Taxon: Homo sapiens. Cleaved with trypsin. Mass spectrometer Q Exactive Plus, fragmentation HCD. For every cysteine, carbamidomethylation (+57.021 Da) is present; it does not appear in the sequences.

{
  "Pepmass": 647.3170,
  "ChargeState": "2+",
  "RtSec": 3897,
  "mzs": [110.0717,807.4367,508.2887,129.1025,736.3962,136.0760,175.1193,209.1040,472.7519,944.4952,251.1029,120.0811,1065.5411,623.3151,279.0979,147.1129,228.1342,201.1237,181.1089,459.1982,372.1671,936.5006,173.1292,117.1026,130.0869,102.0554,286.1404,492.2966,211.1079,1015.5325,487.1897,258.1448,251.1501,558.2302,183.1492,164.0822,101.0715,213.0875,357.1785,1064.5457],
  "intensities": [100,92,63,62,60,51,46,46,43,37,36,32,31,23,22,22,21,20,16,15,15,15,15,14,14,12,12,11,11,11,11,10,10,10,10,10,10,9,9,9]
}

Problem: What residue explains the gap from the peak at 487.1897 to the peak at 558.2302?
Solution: The spacing comes out at 71.0405. That corresponds to alanine (A), residue mass 71.0371.

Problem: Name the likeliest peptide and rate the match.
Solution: N[Deamidated]YAHALDGLYR
Match confidence: 98%
Not ruled out: none

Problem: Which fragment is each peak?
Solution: imm H (110.0717) | y7 (807.4367) | y4 (508.2887) | y6 (736.3962) | imm Y (136.0760) | y1 (175.1193) | int AH (209.1040) | y8++ (472.7519) | y8 (944.4952) | a2 (251.1029) | y5 (623.3151) | b2 (279.0979) | int AH-CO (181.1089) | a4 (459.1982) | int YAH (372.1671) | int LDG (286.1404) | y9 (1015.5325) | b4 (487.1897) | b5 (558.2302) | int ALDG (357.1785)

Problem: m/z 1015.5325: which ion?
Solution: Peak m/z 1015.5325 -> y9: the last 9 residues (AHALDGLYR), charge 1+.

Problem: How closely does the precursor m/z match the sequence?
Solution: Computed m/z 647.3148, giving +3.5 ppm error.

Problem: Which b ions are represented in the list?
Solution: b2, b4 and b5.